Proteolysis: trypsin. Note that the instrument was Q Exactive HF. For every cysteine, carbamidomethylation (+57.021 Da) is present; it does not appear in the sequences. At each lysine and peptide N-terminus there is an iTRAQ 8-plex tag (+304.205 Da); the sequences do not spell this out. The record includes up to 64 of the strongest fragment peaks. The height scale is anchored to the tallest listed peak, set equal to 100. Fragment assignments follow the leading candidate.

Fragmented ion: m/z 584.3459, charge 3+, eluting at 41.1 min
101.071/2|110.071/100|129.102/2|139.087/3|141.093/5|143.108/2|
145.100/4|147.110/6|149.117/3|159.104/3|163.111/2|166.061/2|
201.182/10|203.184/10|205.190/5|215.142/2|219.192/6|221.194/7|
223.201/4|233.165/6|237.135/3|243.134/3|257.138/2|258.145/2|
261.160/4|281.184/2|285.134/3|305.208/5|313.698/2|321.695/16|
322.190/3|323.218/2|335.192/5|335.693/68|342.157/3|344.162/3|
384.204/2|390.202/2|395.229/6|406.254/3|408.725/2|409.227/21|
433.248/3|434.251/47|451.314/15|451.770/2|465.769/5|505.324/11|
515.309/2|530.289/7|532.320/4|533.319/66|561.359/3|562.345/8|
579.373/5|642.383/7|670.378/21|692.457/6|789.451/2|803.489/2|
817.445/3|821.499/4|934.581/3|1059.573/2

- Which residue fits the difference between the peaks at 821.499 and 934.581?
  The gap comes to 113.082. The residue that fits is leucine or isoleucine (L/I), residue mass 113.084.

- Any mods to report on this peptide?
  Nope.

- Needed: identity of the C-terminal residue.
  K, lysine.

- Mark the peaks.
  110.071 [imm(H)]; 335.693 [b3^2+]; 533.319 [b2]; 434.251 [b1]; 670.378 [b3]; 409.227 [b4^2+]; 451.314 [y1]; 505.324 [a2]; 562.345 [y2-NH3]; 642.383 [a3]; 530.289 [b6^2+]; 233.165 [internal-FL-CO]; 692.457 [y3]; 465.769 [b5^2+]; 579.373 [y2]; 532.320 [y6-H2O^2+]; 821.499 [y4]; 261.160 [internal-FL]; 817.445 [b4]; 243.134 [internal-LE]; 285.134 [internal-HF]; 561.359 [y2-H2O]; 406.254 [a1]; 934.581 [y5]; 237.135 [internal-VH]; 257.138 [internal-HF-CO]; 101.071 [imm(Q)]; 390.202 [internal-FLE]; 789.451 [a4]; 1059.573 [b6]; 515.309 [b2-H2O]; 384.204 [internal-VHF]; 803.489 [y4-H2O]

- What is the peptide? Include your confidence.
  EVHFLELQK
Confidence: firm, 99%

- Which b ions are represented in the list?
  b1, b2, b3, b4, b5 and b6.

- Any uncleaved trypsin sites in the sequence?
  There are none.